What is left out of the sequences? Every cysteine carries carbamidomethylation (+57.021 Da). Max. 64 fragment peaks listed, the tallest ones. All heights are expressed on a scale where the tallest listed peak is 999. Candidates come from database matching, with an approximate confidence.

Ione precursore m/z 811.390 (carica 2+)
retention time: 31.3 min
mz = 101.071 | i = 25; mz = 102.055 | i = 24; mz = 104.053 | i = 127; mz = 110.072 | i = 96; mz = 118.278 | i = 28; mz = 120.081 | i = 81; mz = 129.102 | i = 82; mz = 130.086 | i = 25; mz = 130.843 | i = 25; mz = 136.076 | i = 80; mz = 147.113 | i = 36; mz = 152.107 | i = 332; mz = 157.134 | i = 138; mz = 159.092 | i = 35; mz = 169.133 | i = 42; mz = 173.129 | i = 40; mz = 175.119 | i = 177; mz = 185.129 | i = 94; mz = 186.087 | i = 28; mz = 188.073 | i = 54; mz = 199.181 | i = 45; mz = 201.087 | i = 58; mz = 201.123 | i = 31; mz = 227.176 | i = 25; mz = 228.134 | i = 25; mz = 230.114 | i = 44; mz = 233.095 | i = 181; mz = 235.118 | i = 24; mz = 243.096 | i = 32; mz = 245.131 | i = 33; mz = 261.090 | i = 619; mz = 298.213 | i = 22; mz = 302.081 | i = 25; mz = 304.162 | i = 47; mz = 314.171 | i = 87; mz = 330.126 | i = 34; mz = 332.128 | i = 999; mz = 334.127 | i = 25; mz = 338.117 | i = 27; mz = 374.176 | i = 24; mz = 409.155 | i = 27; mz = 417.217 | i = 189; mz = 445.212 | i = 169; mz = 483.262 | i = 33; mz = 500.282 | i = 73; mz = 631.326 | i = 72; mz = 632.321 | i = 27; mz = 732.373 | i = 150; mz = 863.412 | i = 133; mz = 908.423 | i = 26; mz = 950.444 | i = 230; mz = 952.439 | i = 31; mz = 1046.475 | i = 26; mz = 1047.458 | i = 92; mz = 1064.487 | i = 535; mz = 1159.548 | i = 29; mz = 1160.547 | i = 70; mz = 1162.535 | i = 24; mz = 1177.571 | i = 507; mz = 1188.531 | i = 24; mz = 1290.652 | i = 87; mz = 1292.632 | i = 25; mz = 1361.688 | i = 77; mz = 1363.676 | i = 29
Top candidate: MEAIINSMTMK(cr)ER
Match confidence: high, 99%
Cleavages seen: 11 of 12
Source protein: Signal recognition particle protein (ffh, P0AGD9)
Residues: 376-388
Species: Escherichia coli
Neutral mass: 1620.765 Da
Residues the ladder does not order: M1-E2
Peak labels:
175.119  y(1)
304.162  y(2)
500.282  y(3)
631.326  y(4)
732.373  y(5)
863.412  y(6)
950.444  y(7)
1064.487  y(8)
1177.571  y(9)
1290.652  y(10)
1361.688  y(11)
261.090  b(2)
332.128  b(3)
445.212  b(4)
1046.475  y(8)-H2O
1047.458  y(8)-NH3
1160.547  y(9)-NH3
233.095  a(2)
417.217  a(4)
157.134  internal-AI-CO
185.129  internal-AI
199.181  internal-II-CO
201.087  internal-EA
227.176  internal-II
228.134  internal-IN
298.213  internal-AII
314.171  internal-EAI
102.055  imm(E)
104.053  imm(M)

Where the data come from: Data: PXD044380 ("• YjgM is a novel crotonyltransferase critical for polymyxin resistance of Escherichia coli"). The biological material was derived from Escherichia coli. Protease for the digest: trypsin. Acquired on Q Exactive with HCD.